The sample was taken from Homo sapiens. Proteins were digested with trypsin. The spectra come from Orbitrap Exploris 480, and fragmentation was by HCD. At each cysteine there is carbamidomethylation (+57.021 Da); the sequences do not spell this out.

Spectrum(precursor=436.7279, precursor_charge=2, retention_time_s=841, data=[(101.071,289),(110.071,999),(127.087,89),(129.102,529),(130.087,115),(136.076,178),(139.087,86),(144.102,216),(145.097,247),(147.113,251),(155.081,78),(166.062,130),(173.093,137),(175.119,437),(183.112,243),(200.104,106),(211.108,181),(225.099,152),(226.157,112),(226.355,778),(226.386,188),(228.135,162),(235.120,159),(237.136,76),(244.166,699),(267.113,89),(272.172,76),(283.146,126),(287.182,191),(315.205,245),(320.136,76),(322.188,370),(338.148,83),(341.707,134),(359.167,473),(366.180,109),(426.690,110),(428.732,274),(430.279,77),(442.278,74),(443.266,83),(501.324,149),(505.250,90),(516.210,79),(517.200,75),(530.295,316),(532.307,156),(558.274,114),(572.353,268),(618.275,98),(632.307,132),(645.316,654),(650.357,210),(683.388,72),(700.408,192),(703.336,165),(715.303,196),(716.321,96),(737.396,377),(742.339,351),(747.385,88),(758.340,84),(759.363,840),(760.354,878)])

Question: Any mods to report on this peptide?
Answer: No, none to report.

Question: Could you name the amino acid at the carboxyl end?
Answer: K, that is, lysine.

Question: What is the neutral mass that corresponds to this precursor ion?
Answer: The expression (m/z − 1.00728) × 2 evaluates to 871.441 Da.

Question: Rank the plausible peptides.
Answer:
#1 LNDSQAPK (99%)

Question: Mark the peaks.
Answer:
y1 147.113
y2 244.166
y3 315.205
y4 443.266
y5 530.295
y6 645.316
y7 759.363
b2 228.135
y1-H2O 129.102
y1-NH3 130.087
y2-H2O 226.157
y7-NH3 742.339
b2-NH3 211.108
immonium Q 101.071

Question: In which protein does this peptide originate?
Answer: Immunoglobulin G-binding protein A (spa, P38507, Staphylococcus aureus), residues 85 to 92.

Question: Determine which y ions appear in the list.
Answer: y1, y2, y3, y4, y5, y6 and y7.